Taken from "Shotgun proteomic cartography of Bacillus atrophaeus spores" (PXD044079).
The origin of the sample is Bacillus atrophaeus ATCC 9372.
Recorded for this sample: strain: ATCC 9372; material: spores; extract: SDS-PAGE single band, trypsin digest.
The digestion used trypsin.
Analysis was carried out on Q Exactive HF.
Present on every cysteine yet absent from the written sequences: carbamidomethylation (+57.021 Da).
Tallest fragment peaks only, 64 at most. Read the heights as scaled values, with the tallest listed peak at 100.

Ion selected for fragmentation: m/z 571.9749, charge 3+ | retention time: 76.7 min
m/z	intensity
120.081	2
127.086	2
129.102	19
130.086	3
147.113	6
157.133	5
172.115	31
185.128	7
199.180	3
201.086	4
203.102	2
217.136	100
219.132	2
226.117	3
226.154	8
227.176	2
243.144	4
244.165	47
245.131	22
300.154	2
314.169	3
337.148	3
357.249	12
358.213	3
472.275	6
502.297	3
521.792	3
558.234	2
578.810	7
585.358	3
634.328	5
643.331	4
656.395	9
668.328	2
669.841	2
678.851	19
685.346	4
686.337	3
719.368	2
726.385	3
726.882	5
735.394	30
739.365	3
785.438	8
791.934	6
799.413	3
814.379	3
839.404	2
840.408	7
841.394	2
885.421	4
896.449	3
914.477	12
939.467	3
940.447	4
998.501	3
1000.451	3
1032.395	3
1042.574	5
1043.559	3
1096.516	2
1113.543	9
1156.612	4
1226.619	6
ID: MILAENKEEAIDLPK
Match confidence: almost certain, 99%
Molecular formula: C75H128N18O25S | Mass error: +0.6 ppm | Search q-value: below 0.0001 | From protein: Phosphoglucomutase (BATR1942_02255, A0ABN3Z9K5) | Neutral mass: 1712.903 Da | Stretches of unproven order: none
Fragment matches:
m/z 147.11: y1
m/z 244.17: y2
m/z 357.25: y3
m/z 472.28: y4
m/z 585.36: y5
m/z 656.40: y6
m/z 785.44: y7
m/z 914.48: y8
m/z 1042.57: y9
m/z 521.79: y9²⁺
m/z 1156.61: y10
m/z 578.81: y10²⁺
m/z 643.33: y11²⁺
m/z 678.85: y12²⁺
m/z 735.39: y13²⁺
m/z 791.93: y14²⁺
m/z 245.13: b2
m/z 358.21: b3
m/z 129.10: y1-H2O
m/z 130.09: y1-NH3
m/z 226.15: y2-H2O
m/z 634.33: y11-H2O²⁺
m/z 669.84: y12-H2O²⁺
m/z 726.39: y13-H2O²⁺
m/z 217.14: a2
m/z 157.13: internal LA-CO
m/z 185.13: internal LA
m/z 199.18: internal IL-CO
m/z 201.09: internal AE
m/z 227.18: internal IL
m/z 243.14: internal NK
m/z 300.15: internal AID
m/z 314.17: internal LAE